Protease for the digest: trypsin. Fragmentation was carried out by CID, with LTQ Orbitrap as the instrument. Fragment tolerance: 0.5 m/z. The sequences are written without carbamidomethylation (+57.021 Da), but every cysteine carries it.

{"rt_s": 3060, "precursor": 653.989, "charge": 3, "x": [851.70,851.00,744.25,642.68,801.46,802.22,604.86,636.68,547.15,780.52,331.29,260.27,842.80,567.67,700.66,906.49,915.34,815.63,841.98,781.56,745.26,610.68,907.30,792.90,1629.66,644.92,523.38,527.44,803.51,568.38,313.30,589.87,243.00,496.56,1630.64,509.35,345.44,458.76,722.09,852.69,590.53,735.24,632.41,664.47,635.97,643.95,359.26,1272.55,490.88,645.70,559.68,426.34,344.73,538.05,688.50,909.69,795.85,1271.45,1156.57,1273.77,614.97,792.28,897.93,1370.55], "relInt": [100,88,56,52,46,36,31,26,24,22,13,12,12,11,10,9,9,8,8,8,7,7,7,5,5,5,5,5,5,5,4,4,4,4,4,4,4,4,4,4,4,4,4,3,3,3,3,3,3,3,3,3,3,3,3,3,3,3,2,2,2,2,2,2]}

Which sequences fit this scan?
MQVDSKPEELDELDRR (prob. 99%)

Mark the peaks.
243.00 b2-NH3, 260.27 b2, 313.30 y2-H2O, 331.29 y2, 344.73 y5^2, 359.26 b3, 567.67 y14^3, 636.68 y10^2 or b11^2, 688.50 y5, 700.66 y11^2, 744.25 y12^2, 801.46 y13^2, 803.51 y6, 815.63 b14^2, 841.98 y14-H2O^2, 842.80 y14-NH3^2, 851.00 y14^2, 915.34 b8 or y15^2, 1156.57 y9-H2O, 1271.45 y10, 1272.55 b11, 1629.66 b14, 1630.64 b14 iso1

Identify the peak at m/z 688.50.
m/z 688.50: y5, the last 5 residues (ELDRR), charge 1+.